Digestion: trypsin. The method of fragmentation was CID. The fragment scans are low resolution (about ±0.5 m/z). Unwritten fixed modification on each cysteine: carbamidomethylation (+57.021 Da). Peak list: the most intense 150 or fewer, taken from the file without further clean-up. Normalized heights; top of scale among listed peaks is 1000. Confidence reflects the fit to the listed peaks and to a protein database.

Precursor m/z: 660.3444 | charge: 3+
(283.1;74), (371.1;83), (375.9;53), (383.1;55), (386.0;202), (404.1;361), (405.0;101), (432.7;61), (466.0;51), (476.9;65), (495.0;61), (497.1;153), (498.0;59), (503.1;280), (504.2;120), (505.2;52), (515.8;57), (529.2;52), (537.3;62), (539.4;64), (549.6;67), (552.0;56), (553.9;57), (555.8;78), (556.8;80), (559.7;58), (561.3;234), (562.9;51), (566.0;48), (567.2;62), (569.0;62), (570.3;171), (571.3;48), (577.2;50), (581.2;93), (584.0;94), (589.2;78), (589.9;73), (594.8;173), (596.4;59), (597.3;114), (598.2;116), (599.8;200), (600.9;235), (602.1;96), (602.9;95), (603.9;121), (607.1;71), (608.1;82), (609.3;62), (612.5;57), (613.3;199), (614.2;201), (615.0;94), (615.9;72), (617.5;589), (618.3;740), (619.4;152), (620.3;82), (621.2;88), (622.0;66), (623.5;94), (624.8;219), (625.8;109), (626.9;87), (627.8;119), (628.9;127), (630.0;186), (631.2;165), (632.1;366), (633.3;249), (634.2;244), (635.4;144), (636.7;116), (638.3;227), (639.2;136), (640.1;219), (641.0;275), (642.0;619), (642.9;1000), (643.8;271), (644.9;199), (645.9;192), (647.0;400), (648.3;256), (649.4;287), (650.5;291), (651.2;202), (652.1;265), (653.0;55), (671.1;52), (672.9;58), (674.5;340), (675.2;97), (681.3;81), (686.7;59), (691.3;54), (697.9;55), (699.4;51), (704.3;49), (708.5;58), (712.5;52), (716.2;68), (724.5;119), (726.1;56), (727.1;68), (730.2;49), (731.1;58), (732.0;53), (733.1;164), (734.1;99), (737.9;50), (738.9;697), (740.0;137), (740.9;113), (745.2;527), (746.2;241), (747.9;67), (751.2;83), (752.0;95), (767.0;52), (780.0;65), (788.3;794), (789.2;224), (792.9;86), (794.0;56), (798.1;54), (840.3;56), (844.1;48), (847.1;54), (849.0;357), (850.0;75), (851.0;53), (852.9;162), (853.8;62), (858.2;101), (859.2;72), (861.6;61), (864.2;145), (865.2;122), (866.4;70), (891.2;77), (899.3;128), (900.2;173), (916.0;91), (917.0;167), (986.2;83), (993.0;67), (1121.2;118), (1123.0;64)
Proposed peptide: FM[+15.9949]SIANAIEQLLEVEQK
Probability correct: 99%
Runners-up: none
Precursor error: +1.6 ppm
Cleavages seen: 12 of 16
Assignments: 404.1 y3, 503.1 y4, 632.1 y5, 745.2 y6, 858.2 y7, 650.5 y11 2+, 495.0 b4, 566.0 b5, 751.2 b7, 864.2 b8, 497.1 b9 2+, 561.3 b10 2+, 618.3 b11 2+, 674.5 b12 2+, 738.9 b13 2+, 788.3 b14 2+, 852.9 b15 2+, 386.0 y3-H2O, 405.0 y3 isotope, 504.2 y4 isotope, 746.2 y6 isotope